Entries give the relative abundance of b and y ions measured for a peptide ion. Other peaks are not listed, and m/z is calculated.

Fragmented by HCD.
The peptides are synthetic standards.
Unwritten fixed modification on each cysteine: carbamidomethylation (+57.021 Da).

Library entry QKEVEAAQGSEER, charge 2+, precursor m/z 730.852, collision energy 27
175.119 9 y1 / 257.161 9 b2 / 304.162 24 y2 / 386.203 29 b3 /
485.272 9 b4 / 577.258 41 y5 / 579.275 6 b11++ / 614.314 9 b5 /
666.823 24 y12++ / 685.352 7 b6 / 705.316 38 y6 / 756.389 8 b7 /
776.353 54 y7 / 847.390 77 y8 / 884.447 6 b8 / 976.433 81 y9 /
1075.501 61 y10 / 1157.543 5 b11 / 1204.544 100 y11

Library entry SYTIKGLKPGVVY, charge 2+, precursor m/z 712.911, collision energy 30
182.081 37 y1 / 251.103 65 b2 / 281.150 31 y2 / 352.150 100 b3 /
437.239 11 y4 / 465.234 11 b4 / 480.797 21 y9++ / 523.306 3 b10++ /
534.292 75 y5 / 537.340 9 y10++ / 572.840 5 b11++ / 587.863 26 y11++ /
593.329 4 b5 / 622.374 23 b12++ / 650.351 19 b6 / 662.387 25 y6 /
669.395 8 y12++ / 763.435 37 b7 / 775.471 7 y7 / 832.493 88 y8 /
891.530 17 b8 / 960.588 74 y9 / 1073.672 18 y10 / 1144.672 18 b11 /
1174.719 14 y11

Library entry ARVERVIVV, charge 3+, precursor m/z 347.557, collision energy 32
118.086 27 y1 / 217.155 2 y2 / 228.146 4 b2 / 306.682 100 b5++ /
356.217 47 b6++ / 412.759 46 b7++ / 456.257 6 b4 / 462.293 6 b8++ /
711.426 4 b6 / 824.510 7 b7

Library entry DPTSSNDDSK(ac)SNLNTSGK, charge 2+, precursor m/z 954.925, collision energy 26
147.113 5 y1 / 204.134 34 y2 / 213.087 18 b2 / 291.166 58 y3 /
314.135 59 b3 / 392.214 60 y4 / 401.167 23 b4 / 488.199 6 b5 /
506.257 84 y5 / 602.242 17 b6 / 619.341 41 y6 / 717.269 29 b7 /
733.384 45 y7 / 754.845 5 y14++ / 798.361 24 y15++ / 820.416 100 y8 /
832.296 29 b8 / 848.885 24 y16++ / 897.411 41 y17++ / 919.328 16 b9 /
990.521 34 y9 / 1077.553 55 y10 / 1089.433 24 b10 / 1176.465 6 b11 /
1192.580 45 y11 / 1290.508 11 b12 / 1307.607 41 y12 / 1403.592 24 b13 /
1421.650 54 y13 / 1508.682 55 y14 / 1517.635 13 b14 / 1595.714 40 y15 /
1618.683 4 b15 / 1696.762 11 y16

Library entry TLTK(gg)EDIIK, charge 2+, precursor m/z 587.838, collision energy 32
147.113 32 y1 / 215.139 36 b2 / 260.197 13 y2 / 316.187 5 b3 /
344.187 4 b5++ / 373.281 7 y3 / 430.248 4 y6++ / 480.772 32 y7++ /
488.308 10 y4 / 537.314 8 y8++ / 617.350 23 y5 / 859.488 27 y6 /
915.478 6 b7 / 960.536 100 y7 / 1028.562 2 b8 / 1073.620 4 y8

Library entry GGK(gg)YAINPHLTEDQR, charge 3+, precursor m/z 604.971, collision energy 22
115.050 1 b2 / 175.119 1 y1 / 303.178 39 y2 / 357.188 43 b3 /
418.204 1 y3 / 449.723 4 y7++ / 498.249 23 y8++ / 520.251 15 b4 /
526.767 4 b9++ / 547.247 1 y4 / 555.270 17 y9++ / 583.309 7 b10++ /
591.289 9 b5 / 611.812 17 y10++ / 647.331 38 y11++ / 648.295 9 y5 /
698.354 1 b12++ / 704.373 11 b6 / 728.863 100 y12++ / 755.868 36 b13++ /
761.379 9 y6 / 818.416 7 b7 / 849.932 5 y13++ / 995.490 4 y8

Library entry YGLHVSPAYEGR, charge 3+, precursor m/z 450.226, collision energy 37
175.119 29 y1 / 221.092 6 b2 / 232.140 83 y2 / 236.121 1 b4++ /
262.627 2 y4++ / 285.655 1 b5++ / 329.171 4 b6++ / 334.176 2 b3 /
346.672 8 y6++ / 361.183 68 y3 / 377.698 6 b7++ / 471.235 34 b4 /
524.246 100 y4 / 559.269 2 b10++ / 570.303 17 b5 / 595.283 55 y5 /
657.336 33 b6 / 692.336 38 y6 / 754.388 2 b7 / 779.368 29 y7 /
825.425 5 b8 / 878.437 15 y8

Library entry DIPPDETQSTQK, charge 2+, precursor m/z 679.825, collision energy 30
147.113 1 y1 / 229.118 1 b2 / 517.243 7 y9++ / 565.770 100 y10++ /
936.427 1 y8 / 1033.480 8 y9 / 1130.532 5 y10

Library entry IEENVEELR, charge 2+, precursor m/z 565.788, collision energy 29
243.134 56 b2 / 372.177 5 b3 / 486.219 2 b4 / 509.246 3 y8++ /
645.357 9 y5 / 759.400 30 y6 / 888.442 100 y7 / 1017.485 35 y8

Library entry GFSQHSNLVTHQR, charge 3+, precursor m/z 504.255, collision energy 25
205.097 16 b2 / 220.622 5 y3++ / 271.146 16 y4++ / 320.680 11 y5++ /
440.236 21 y3 / 477.759 11 y8++ / 541.284 95 y4 / 546.289 42 y9++ /
610.318 11 y10++ / 640.353 21 y5 / 653.834 100 y11++ / 758.322 11 b7 /
871.406 32 b8 / 970.474 5 b9

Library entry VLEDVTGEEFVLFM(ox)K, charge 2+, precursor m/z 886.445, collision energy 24
147.113 10 y1 / 213.160 68 b2 / 294.148 35 y2 / 342.202 20 b3 /
441.217 63 y3 / 457.229 69 b4 / 554.301 67 y4 / 556.298 42 b5 /
558.276 6 y9++ / 608.800 3 y10++ / 653.369 18 y5 / 657.345 20 b6 /
658.334 7 y11++ / 714.367 5 b7 / 780.369 9 y13++ / 800.438 19 y6 /
836.911 7 y14++ / 843.409 9 b8 / 929.480 23 y7 / 972.452 7 b9 /
1058.523 14 y8 / 1115.544 72 y9 / 1119.520 12 b10 / 1216.592 100 y10 /
1218.589 31 b11 / 1315.660 14 y11 / 1331.673 6 b12 / 1430.687 24 y12 /
1478.741 2 b13 / 1559.730 19 y13

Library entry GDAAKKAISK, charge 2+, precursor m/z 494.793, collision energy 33
147.113 46 y1 / 173.056 23 b2 / 234.145 79 y2 / 244.093 59 b3 /
315.130 19 b4 / 337.732 12 y6++ / 347.229 12 y3 / 373.250 26 y7++ /
378.224 2 b8++ / 408.769 100 y8++ / 418.266 30 y4 / 421.740 3 b9++ /
443.225 6 b5 / 466.282 20 y9++ / 546.361 50 y5 / 571.320 12 b6 /
642.357 34 b7 / 674.456 50 y6 / 745.493 32 y7 / 755.441 33 b8 /
816.530 15 y8 / 842.473 17 b9